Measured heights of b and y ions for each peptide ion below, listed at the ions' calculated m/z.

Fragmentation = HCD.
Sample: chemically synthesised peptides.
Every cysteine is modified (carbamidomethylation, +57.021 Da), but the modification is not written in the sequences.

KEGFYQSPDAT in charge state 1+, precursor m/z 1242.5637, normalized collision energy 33
258.145 ... 11 <b2>
315.166 ... 5 <b3>
403.182 ... 67 <y4>
462.235 ... 17 <b4>
490.214 ... 33 <y5>
618.273 ... 8 <y6>
625.298 ... 42 <b5>
753.357 ... 56 <b6>
781.336 ... 8 <y7>
840.389 ... 100 <b7>
937.441 ... 6 <b8>
1052.468 ... 34 <b9>
1123.505 ... 22 <b10>

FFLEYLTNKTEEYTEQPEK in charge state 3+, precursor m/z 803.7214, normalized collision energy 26
147.113 ... 6 <y1>
295.144 ... 65 <b2>
373.208 ... 32 <y3>
408.228 ... 15 <b3>
447.714 ... 2 <y7^2+>
501.267 ... 8 <y4>
537.271 ... 12 <b4>
629.329 ... 1 <b10^2+>
630.309 ... 10 <y5>
691.328 ... 4 <y11^2+>
700.334 ... 6 <b5>
731.357 ... 17 <y6>
748.349 ... 10 <y12^2+>
758.372 ... 3 <b12^2+>
798.873 ... 32 <y13^2+>
813.418 ... 4 <b6>
855.415 ... 32 <y14^2+>
894.420 ... 20 <y7>
936.947 ... 67 <y15^2+>
1001.468 ... 59 <y16^2+>
1023.463 ... 15 <y8>
1058.010 ... 100 <y17^2+>
1131.544 ... 12 <y18^2+>
1132.026 ... 10 <b18^2+>
1152.505 ... 8 <y9>
1253.553 ... 11 <y10>
1257.651 ... 1 <b10>
1381.648 ... 3 <y11>
1386.694 ... 3 <b11>
1495.691 ... 2 <y12>
1515.737 ... 4 <b12>
1596.739 ... 2 <y13>

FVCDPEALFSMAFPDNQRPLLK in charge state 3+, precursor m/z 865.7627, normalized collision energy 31
147.113 ... 8 <y1>
247.144 ... 44 <b2>
407.175 ... 15 <b3>
470.334 ... 9 <y4>
522.202 ... 7 <b4>
540.812 ... 19 <y9^2+>
614.346 ... 9 <y10^2+>
626.435 ... 5 <y5>
649.864 ... 6 <y11^2+>
754.493 ... 4 <y6>
758.901 ... 10 <y13^2+>
819.334 ... 4 <b7>
832.435 ... 16 <y14^2+>
868.536 ... 24 <y7>
932.418 ... 6 <b8>
983.563 ... 6 <y8>
989.017 ... 5 <y17^2+>
1037.543 ... 46 <y18^2+>
1080.616 ... 100 <y9>
1095.057 ... 9 <y19^2+>
1175.072 ... 19 <y20^2+>
1227.684 ... 31 <y10>
1298.722 ... 25 <y11>
1429.762 ... 10 <y12>
1516.794 ... 26 <y13>
1663.862 ... 16 <y14>

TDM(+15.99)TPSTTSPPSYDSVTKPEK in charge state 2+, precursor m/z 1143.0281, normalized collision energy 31
147.113 ... 4 <y1>
276.155 ... 4 <y2>
364.117 ... 18 <b3>
373.208 ... 57 <y3>
465.165 ... 21 <b4>
501.303 ... 13 <y4>
602.351 ... 15 <y5>
674.343 ... 7 <y12^2+>
788.451 ... 16 <y7>
851.345 ... 3 <b8>
910.949 ... 46 <y17^2+>
938.377 ... 7 <b9>
961.473 ... 7 <y18^2+>
1250.626 ... 21 <y11>
1347.679 ... 100 <y12>
1434.711 ... 30 <y13>
1535.759 ... 21 <y14>
1636.807 ... 4 <y15>
1723.839 ... 7 <y16>
1820.891 ... 26 <y17>

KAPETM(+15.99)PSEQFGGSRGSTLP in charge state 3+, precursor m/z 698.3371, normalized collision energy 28
116.071 ... 100 <y1>
200.139 ... 4 <b2>
229.155 ... 7 <y2>
426.235 ... 2 <b4>
429.705 ... 2 <b8^2+>
494.226 ... 1 <b9^2+>
527.282 ... 2 <b5>
558.255 ... 6 <b10^2+>
618.304 ... 2 <y12^2+>
631.790 ... 7 <b11^2+>
660.300 ... 2 <b12^2+>
674.318 ... 17 <b6>
710.347 ... 3 <y14^2+>
732.327 ... 2 <b14^2+>
774.410 ... 6 <y8>
831.432 ... 27 <y9>
858.403 ... 6 <b8>
882.404 ... 4 <b17^2+>
932.928 ... 49 <b18^2+>
947.436 ... 2 <y18^2+>
978.500 ... 14 <y10>
987.445 ... 7 <b9>
989.470 ... 72 <b19^2+>
1106.559 ... 3 <y11>
1115.504 ... 7 <b10>

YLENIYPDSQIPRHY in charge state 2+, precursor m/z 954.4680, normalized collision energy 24
277.155 ... 12 <b2>
406.197 ... 9 <b3>
520.240 ... 22 <b4>
572.294 ... 47 <y4>
633.324 ... 31 <b5>
638.309 ... 9 <y10^2+>
685.378 ... 6 <y5>
751.873 ... 9 <y12^2+>
796.388 ... 19 <b6>
816.394 ... 12 <y13^2+>
863.931 ... 6 <b14^2+>
872.936 ... 6 <y14^2+>
900.469 ... 16 <y7>
1015.496 ... 3 <y8>
1112.548 ... 100 <y9>
1275.612 ... 50 <y10>
1336.642 ... 6 <b11>
1388.696 ... 6 <y11>
1502.739 ... 3 <y12>